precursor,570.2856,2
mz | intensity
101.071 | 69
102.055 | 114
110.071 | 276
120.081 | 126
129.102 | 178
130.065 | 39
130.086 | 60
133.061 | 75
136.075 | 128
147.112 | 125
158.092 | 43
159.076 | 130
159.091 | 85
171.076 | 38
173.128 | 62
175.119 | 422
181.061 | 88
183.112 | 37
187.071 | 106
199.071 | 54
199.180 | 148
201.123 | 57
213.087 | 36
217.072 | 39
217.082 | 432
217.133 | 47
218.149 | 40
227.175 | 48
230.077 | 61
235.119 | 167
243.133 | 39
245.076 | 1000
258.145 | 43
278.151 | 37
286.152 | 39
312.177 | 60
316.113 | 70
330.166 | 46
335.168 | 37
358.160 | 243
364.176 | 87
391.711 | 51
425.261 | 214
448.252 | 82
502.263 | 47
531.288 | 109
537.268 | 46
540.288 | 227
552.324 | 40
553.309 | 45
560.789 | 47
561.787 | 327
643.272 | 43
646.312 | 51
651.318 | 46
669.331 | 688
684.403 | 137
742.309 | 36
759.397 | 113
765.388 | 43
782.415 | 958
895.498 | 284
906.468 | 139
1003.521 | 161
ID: DEIIEDLHR
Confidence in the match: good, 90%
Next best: none found
Elemental formula: C48H78N14O18
Calculated monoisotopic mass: 1138.5619 Da
Explained intensity: 61%
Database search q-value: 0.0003
Organism: Mycobacterium tuberculosis
Observed mass: 1138.557 Da
Assignments: y1 175.119 | y2 312.177 | y3 425.261 | y4 540.288 | y5 669.331 | y5++ 335.168 | y6 782.415 | y6++ 391.711 | y7 895.498 | y7++ 448.252 | b2 245.076 | b3 358.160 | y1-NH3 158.092 | y5-H2O 651.318 | y6-NH3 765.388 | a2 217.082 | a3 330.166 | internal II-CO 199.180 | internal II 227.175 | internal EI 243.133 | Imm-E 102.055 | Imm-H 110.071

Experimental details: Species listed for the study: Homo sapiens and Mycobacterium tuberculosis H37Rv. Sample conditions: material: exhaled breath condensate; extract: total protein, trypsin digest. Peptides were generated by digestion with trypsin. Which instrument? Q Exactive HF-X.